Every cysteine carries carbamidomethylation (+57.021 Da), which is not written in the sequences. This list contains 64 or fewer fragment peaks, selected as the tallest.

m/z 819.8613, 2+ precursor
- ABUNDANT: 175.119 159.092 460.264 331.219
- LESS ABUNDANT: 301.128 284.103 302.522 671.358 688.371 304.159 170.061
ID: WNENYEDIDERR (prob. 0.90)
Modified residues: none
Intensity explained: 87%
Bond coverage: 5 of 11
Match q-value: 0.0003
Observed mass: 1637.708 Da
Stretches of unproven order: W1-N2, E3-D7, I8-D9
Peak identities: {"imm W": 159.092, "y1": 175.119, "b2-NH3": 284.103, "b2": 301.128, "y2": 331.219, "y3": 460.264, "y5": 688.371}

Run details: Sample species: Microbacterium sp. Conditions of this sample: strain: HG3. Protease used: trypsin. Instrument of acquisition: Q Exactive HF.